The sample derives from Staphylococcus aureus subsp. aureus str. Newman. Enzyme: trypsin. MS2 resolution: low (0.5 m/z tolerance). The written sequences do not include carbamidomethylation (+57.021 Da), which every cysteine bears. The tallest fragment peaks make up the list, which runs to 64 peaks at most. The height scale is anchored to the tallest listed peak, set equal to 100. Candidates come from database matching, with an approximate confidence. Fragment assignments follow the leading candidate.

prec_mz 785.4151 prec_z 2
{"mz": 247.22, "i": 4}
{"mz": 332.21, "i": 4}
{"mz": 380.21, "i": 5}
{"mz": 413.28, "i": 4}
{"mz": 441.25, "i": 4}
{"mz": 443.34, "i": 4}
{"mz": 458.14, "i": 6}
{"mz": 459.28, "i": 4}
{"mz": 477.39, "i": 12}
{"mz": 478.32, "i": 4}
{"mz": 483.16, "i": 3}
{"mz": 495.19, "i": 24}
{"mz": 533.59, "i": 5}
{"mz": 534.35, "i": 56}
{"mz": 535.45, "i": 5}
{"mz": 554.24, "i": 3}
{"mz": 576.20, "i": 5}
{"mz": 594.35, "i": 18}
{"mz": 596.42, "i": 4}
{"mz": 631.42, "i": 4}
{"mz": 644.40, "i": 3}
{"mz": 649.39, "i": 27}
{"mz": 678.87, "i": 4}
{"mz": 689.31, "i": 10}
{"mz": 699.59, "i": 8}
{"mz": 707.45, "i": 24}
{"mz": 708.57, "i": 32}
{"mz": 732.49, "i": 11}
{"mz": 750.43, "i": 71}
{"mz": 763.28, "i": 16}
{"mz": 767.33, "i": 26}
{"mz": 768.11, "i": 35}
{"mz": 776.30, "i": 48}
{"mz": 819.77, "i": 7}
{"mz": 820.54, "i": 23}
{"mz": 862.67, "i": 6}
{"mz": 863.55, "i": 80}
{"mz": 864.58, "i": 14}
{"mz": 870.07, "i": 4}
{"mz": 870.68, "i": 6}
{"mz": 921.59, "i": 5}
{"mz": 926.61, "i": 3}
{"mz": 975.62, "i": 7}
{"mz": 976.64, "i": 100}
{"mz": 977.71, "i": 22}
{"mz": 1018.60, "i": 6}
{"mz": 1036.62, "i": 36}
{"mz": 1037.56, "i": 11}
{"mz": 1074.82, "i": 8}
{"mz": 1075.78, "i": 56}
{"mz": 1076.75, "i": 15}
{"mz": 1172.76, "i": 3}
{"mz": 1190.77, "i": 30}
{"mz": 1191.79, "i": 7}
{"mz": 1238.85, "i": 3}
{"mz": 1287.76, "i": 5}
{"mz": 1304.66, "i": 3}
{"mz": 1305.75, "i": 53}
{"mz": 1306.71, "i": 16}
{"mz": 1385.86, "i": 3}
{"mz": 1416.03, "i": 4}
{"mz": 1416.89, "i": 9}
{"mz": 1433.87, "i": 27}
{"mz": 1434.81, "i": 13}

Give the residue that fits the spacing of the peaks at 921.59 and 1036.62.
Difference 115.03, in line with aspartate (D) (residue mass 115.03).

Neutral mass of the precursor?
1568.816 Da, which is the difference m/z − 1.00728 multiplied by 2.

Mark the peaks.
332.21  y2
534.35  y4
649.39  y5
750.43  y6
863.55  y7
976.64  y8
1075.78  y9
1190.77  y10
1305.75  y11
1433.87  y12
380.21  b3
495.19  b4
594.35  b5
707.45  b6
820.54  b7
921.59  b8
1036.62  b9
1238.85  b11
1385.86  b12
631.42  y5-H2O
732.49  y6-H2O
1172.76  y10-H2O
1287.76  y11-H2O
644.40  y11-H2O²⁺
708.57  y12-H2O²⁺
247.22  b2-H2O
477.39  b4-H2O
689.31  b6-H2O
1018.60  b9-H2O
776.30  prec-H2O²⁺
535.45  y4 M+1
864.58  y7 M+1
977.71  y8 M+1
1037.56  b9 M+1
1076.75  y9 M+1
1191.79  y10 M+1
1306.71  y11 M+1
1434.81  y12 M+1

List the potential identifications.
K(+8.01)QDDVLLTDTTFR(+10.01)
Probability correct: 99%
Could also be: -